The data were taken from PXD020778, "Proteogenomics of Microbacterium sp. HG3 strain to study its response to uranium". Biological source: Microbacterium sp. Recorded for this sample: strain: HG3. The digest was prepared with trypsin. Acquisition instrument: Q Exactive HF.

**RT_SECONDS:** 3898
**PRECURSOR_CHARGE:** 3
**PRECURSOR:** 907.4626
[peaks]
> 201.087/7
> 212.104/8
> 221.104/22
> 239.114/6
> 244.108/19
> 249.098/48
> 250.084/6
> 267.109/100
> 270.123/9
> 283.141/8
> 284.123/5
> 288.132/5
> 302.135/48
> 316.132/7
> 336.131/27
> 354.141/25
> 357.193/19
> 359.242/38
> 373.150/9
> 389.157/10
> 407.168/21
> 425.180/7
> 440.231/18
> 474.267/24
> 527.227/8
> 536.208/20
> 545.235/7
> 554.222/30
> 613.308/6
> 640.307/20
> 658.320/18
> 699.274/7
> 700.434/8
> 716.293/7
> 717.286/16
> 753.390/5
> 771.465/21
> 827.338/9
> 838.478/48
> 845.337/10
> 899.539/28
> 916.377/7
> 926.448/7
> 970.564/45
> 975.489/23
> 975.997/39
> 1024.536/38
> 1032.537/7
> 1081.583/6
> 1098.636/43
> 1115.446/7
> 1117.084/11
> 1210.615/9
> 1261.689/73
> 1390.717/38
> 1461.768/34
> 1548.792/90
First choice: TAEWGLLPVTAEEALDADKGGQHRR
Probability: 0.85
Not ruled out: none of these (0.15)
Modifications: none
Molecular formula: C117H186N36O39
Calculated monoisotopic mass: 2719.3678 Da
Precursor mass error: -0.7 ppm
Intensity explained: 22%
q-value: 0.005
Precursor neutral mass: 2719.366 Da
Assigned peaks:
m/z 838.48: y7
m/z 1024.54: y9
m/z 975.49: y18 2+
m/z 1117.08: y21 2+
m/z 302.14: b3
m/z 545.24: b5
m/z 658.32: b6
m/z 284.12: b3-H2O
m/z 527.23: b5-H2O
m/z 640.31: b6-H2O
m/z 753.39: b7-H2O
m/z 976.00: y18 2+ isotope
Likely also present: EHSAEYQAQALIDLAR (2+), giving b2 267.11, b3 354.14, y3 359.24, b4 425.18, y4 474.27, b5 554.22, y6 700.43, b6 717.29, b7 845.34, b8 916.38, y9 970.56, y11 1261.69, y13 1461.77, y14 1548.79